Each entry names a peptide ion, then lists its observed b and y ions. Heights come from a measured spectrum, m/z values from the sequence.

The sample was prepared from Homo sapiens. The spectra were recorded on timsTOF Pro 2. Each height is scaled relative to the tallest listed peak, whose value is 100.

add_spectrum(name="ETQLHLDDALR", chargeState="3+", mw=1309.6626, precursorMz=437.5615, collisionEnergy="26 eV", peak_list=[(288.2030, 31.93, "y2"), (359.2401, 30.00, "y3"), (420.2221, 56.54, "y7++"), (474.2671, 48.85, "y4"), (476.7642, 30.40, "y8++"), (540.7935, 32.30, "y9++"), (589.2940, 100.00, "y5"), (591.3173, 69.63, "y10++"), (702.3781, 57.32, "y6"), (839.4370, 22.69, "y7"), (952.5211, 3.85, "y8")])

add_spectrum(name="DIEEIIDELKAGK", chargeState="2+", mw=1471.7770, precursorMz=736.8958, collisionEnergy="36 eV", peak_list=[(204.1343, 32.13, "y2"), (229.1183, 50.20, "b2"), (275.1714, 11.24, "y3"), (358.1609, 27.71, "b3"), (403.2664, 43.77, "y4"), (487.2035, 100.00, "b4"), (516.3504, 24.50, "y5"), (600.2875, 26.10, "b5"), (645.3930, 25.29, "y6"), (713.3716, 8.44, "b6"), (760.4199, 93.16, "y7"), (828.3986, 4.02, "b7"), (873.5040, 76.71, "y8"), (957.4412, 14.86, "b8"), (986.5881, 31.74, "y9"), (1070.5251, 21.69, "b9"), (1115.6306, 28.91, "y10"), (1244.6732, 19.27, "y11"), (1269.6572, 12.85, "b11")])

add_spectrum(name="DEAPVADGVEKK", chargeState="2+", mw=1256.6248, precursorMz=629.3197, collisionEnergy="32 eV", peak_list=[(245.0768, 57.86, "b2"), (275.2078, 33.33, "y2"), (316.1139, 32.71, "b3"), (413.1667, 37.74, "b4"), (512.2351, 40.87, "b5"), (560.3402, 57.23, "y5"), (583.2722, 60.40, "b6"), (675.3672, 42.77, "y6"), (698.2991, 22.64, "b7"), (746.4043, 55.96, "y7"), (755.3206, 15.72, "b8"), (845.4727, 72.31, "y8"), (854.3890, 29.57, "b9"), (942.5255, 100.00, "y9"), (983.4316, 16.36, "b10"), (1013.5626, 6.92, "y10")])

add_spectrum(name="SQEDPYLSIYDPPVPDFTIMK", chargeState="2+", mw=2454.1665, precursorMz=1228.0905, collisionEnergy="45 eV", peak_list=[(216.0979, 72.12, "b2"), (278.1533, 10.58, "y2"), (639.3535, 75.00, "y5"), (720.2835, 39.43, "b6"), (833.3676, 23.07, "b7"), (851.4332, 75.98, "y7"), (920.3996, 100.00, "b8"), (950.5016, 9.61, "y8"), (1033.4836, 65.38, "b9"), (1047.5543, 23.07, "y9"), (1144.6071, 20.19, "y10"), (1196.5470, 36.55, "b10"), (1259.6340, 40.38, "y11"), (1311.5740, 25.95, "b11"), (1408.6267, 12.50, "b12"), (1422.6974, 46.14, "y12")])

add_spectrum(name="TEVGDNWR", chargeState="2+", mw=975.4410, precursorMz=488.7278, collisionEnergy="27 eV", peak_list=[(231.0975, 30.54, "b2"), (330.1660, 32.89, "b3"), (361.1983, 30.20, "y2"), (475.2412, 22.81, "y3"), (502.2144, 20.47, "b5"), (590.2681, 10.06, "y4"), (647.2896, 62.74, "y5"), (746.3580, 100.00, "y6"), (802.3366, 15.10, "b7"), (875.4006, 17.44, "y7")])

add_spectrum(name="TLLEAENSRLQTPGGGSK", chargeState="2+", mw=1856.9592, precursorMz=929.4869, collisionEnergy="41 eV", peak_list=[(405.2092, 68.51, "y5"), (457.2657, 30.13, "b4"), (502.2620, 100.00, "y6"), (603.3097, 31.52, "y7"), (657.3454, 15.06, "b6"), (771.3883, 75.34, "b7"), (844.4523, 83.54, "y9"), (1014.5214, 34.25, "b9"), (1127.6055, 69.87, "b10"), (1255.6641, 15.06, "b11"), (1356.7118, 90.43, "b12"), (1401.7081, 32.89, "y14"), (1643.8347, 35.62, "y16")])

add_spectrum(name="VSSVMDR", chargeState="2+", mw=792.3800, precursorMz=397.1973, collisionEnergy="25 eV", peak_list=[(290.1459, 43.63, "y2"), (421.1864, 38.92, "y3"), (520.2548, 34.89, "y4"), (607.2868, 100.00, "y5"), (694.3188, 63.09, "y6")])

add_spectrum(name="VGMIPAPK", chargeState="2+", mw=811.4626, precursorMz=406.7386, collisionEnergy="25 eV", peak_list=[(244.1656, 24.17, "y2"), (288.1376, 17.58, "b3"), (315.2027, 21.70, "y3"), (401.2217, 8.79, "b4"), (412.2554, 59.33, "y4"), (525.3395, 21.42, "y5"), (569.3116, 13.46, "b6"), (656.3800, 6.32, "y6"), (666.3643, 16.21, "b7"), (713.4015, 100.00, "y7")])

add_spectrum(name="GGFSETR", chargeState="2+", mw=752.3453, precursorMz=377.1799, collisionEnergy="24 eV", peak_list=[(262.1186, 27.56, "b3"), (276.1666, 15.91, "y2"), (405.2092, 61.82, "y3"), (478.1932, 21.56, "b5"), (492.2412, 100.00, "y4"), (579.2409, 15.20, "b6"), (639.3097, 36.04, "y5"), (696.3311, 13.78, "y6")])

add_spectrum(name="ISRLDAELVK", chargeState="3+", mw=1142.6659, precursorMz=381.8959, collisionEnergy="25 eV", peak_list=[(246.1812, 22.95, "y2"), (357.2245, 15.76, "b3"), (359.2653, 17.81, "y3"), (393.2112, 4.45, "b7++"), (394.2316, 37.67, "y7++"), (470.3085, 15.76, "b4"), (472.2822, 17.13, "y8++"), (488.3079, 16.44, "y4"), (515.7982, 100.00, "y9++"), (559.3450, 20.54, "y5"), (585.3355, 16.10, "b5"), (656.3726, 28.76, "b6"), (674.3719, 26.71, "y6"), (785.4152, 84.91, "b7"), (787.4560, 22.27, "y7"), (898.4993, 23.63, "b8"), (943.5571, 18.49, "y8")])

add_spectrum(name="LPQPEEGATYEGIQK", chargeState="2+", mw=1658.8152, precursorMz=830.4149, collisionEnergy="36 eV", peak_list=[(275.1714, 50.00, "y2"), (339.2027, 58.35, "b3"), (445.2769, 100.00, "y4"), (565.2980, 48.80, "b5"), (574.3195, 76.17, "y5"), (694.3406, 66.65, "b6"), (737.3828, 55.96, "y6"), (751.3621, 34.52, "b7"), (822.3992, 65.48, "b8"), (838.4305, 54.79, "y7"), (909.4677, 60.69, "y8"), (966.4891, 55.96, "y9"), (1095.5317, 64.31, "y10"), (1215.5529, 44.04, "b11"), (1321.6271, 54.79, "y12"), (1385.6583, 13.10, "b13")])

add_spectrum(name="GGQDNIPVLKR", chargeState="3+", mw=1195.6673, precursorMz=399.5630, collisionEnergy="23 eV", peak_list=[(303.2139, 14.28, "y2"), (306.7132, 22.11, "y5++"), (363.2552, 5.66, "y6++"), (416.2980, 16.44, "y3"), (472.1786, 11.32, "b5"), (477.7902, 29.91, "y8++"), (515.3664, 2.96, "y4"), (585.2627, 8.89, "b6"), (612.4191, 100.00, "y5"), (682.3155, 13.48, "b7"), (725.5032, 9.44, "y6"), (781.3839, 7.28, "b8"), (839.5461, 12.94, "y7"), (954.5731, 10.51, "y8")])

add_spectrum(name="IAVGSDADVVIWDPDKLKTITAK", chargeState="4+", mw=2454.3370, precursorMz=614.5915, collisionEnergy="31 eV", peak_list=[(319.1976, 47.22, "y3"), (341.2183, 28.81, "b4"), (428.2504, 24.66, "b5"), (451.8053, 25.68, "y8++"), (533.3293, 8.68, "y5"), (543.2773, 8.33, "b6"), (557.8452, 33.33, "y10++"), (614.3144, 26.73, "b7"), (615.3586, 26.39, "y11++"), (661.4243, 14.23, "y6"), (708.3983, 32.98, "y12++"), (729.3414, 79.49, "b8"), (764.9403, 80.57, "y13++"), (774.5084, 20.14, "y7"), (814.4745, 100.00, "y14++"), (828.4098, 16.32, "b9"), (864.0087, 12.50, "y15++"), (902.6033, 25.34, "y8"), (921.5222, 17.36, "y16++"), (927.4782, 21.18, "b10"), (957.0408, 17.71, "y17++"), (1012.5386, 13.89, "b19++"), (1014.5543, 38.89, "y18++"), (1017.6302, 9.03, "y9"), (1040.5623, 9.03, "b11"), (1058.0702, 28.47, "y19++"), (1086.5809, 49.66, "y20++"), (1114.6830, 43.41, "y10"), (1229.7100, 25.00, "y11"), (1528.8734, 18.75, "y13")])

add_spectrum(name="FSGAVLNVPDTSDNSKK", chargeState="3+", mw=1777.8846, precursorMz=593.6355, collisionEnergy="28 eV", peak_list=[(292.1292, 37.50, "b3"), (363.1663, 27.39, "b4"), (462.2347, 6.55, "b5"), (476.2827, 28.56, "y4"), (496.2382, 67.87, "y9++"), (545.7724, 27.98, "y10++"), (575.3188, 51.17, "b6"), (602.7938, 48.80, "y11++"), (659.3359, 41.67, "y12++"), (689.3617, 23.80, "b7"), (708.8701, 68.46, "y13++"), (744.3887, 28.56, "y14++"), (772.8994, 76.81, "y15++"), (788.4301, 30.35, "b8"), (816.4154, 79.15, "y16++"), (816.8969, 29.17, "b16++"), (894.4163, 44.65, "y8"), (991.4691, 100.00, "y9"), (1090.5375, 28.56, "y10"), (1204.5804, 26.78, "y11")])